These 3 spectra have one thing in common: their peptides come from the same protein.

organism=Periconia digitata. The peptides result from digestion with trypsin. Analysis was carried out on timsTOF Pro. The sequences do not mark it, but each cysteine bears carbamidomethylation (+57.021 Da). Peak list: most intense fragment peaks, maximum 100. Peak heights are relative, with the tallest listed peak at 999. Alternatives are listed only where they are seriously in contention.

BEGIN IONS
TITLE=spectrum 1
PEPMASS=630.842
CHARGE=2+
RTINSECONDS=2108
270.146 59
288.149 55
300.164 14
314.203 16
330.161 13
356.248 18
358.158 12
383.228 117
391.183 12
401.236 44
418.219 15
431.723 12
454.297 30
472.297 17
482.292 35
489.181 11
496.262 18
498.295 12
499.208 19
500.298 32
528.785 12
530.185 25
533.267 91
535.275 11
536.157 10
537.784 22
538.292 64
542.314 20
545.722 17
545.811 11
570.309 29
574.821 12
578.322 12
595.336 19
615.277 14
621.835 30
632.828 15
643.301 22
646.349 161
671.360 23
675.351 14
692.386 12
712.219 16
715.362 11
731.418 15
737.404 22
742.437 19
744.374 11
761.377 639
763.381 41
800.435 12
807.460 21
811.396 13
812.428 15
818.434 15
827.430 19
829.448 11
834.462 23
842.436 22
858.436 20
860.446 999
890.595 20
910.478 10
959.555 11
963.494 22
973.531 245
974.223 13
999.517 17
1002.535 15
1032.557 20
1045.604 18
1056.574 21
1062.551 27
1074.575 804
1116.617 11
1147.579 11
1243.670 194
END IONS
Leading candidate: SVTLVDLEWAK - very strong, 99%
Fragment assignments: [(533.267, "y4"), (646.349, "y5"), (761.377, "y6"), (860.446, "y7"), (973.531, "y8"), (1074.575, "y9"), (401.236, "b4"), (500.298, "b5"), (842.436, "y7-H2O"), (1056.574, "y9-H2O"), (528.785, "y9-H2O 2+"), (578.322, "y10-H2O 2+"), (270.146, "b3-H2O"), (383.228, "b4-H2O"), (482.292, "b5-H2O"), (621.835, "p-H2O 2+"), (314.203, "VTL internal"), (358.158, "DLE internal")]

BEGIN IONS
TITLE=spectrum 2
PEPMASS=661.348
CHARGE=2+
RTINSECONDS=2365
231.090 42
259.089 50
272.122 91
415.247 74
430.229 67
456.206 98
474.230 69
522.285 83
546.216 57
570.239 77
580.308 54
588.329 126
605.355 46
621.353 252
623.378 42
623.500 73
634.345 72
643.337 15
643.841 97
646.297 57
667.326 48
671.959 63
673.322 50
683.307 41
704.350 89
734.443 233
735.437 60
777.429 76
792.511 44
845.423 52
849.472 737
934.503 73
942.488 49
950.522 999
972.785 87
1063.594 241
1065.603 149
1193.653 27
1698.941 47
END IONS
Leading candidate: EELTDIVDFLK - very strong, 99%
Fragment assignments: [(522.285, "y4"), (621.353, "y5"), (734.443, "y6"), (849.472, "y7"), (950.522, "y8"), (1063.594, "y9"), (259.089, "b2"), (570.239, "b5-H2O"), (683.307, "b6-H2O")]

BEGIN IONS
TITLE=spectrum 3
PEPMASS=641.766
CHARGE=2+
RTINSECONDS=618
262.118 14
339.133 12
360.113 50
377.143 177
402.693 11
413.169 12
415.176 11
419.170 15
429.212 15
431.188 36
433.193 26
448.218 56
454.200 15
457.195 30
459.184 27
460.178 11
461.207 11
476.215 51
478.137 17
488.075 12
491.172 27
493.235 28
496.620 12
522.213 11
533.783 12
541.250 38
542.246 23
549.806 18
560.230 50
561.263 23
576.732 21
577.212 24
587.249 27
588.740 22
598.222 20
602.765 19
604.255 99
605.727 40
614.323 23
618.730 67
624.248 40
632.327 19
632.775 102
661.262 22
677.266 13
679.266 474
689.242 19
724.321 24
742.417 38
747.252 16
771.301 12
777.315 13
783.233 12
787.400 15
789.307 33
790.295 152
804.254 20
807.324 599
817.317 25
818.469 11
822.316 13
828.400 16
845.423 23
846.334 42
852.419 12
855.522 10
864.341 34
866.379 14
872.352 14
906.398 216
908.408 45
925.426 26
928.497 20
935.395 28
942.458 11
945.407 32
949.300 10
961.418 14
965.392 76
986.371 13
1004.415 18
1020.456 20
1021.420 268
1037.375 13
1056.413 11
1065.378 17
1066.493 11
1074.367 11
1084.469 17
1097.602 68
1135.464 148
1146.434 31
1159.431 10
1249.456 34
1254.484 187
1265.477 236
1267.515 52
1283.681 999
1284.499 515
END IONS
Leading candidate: FNDVQGCDEAK - very strong, 99%
Fragment assignments: [(679.266, "y6"), (807.324, "y7"), (906.398, "y8"), (1021.420, "y9"), (1135.464, "y10"), (262.118, "b2"), (377.143, "b3"), (476.215, "b4"), (1065.378, "b9"), (661.262, "y6-H2O"), (789.307, "y7-H2O"), (790.295, "y7-NH3"), (360.113, "b3-NH3"), (459.184, "b4-NH3"), (587.249, "b5-NH3"), (448.218, "a4"), (632.775, "p-H2O 2+")]

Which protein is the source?
AAA+ ATPase domain-containing protein (PDIGIT_LOCUS3555, A0A9W4XG69).

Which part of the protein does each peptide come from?
FNDVQGCDEAK (268-278), EELTDIVDFLK (279-289), SVTLVDLEWAK (493-503).

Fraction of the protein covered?
Covered: 33 of 742 residues = 4%.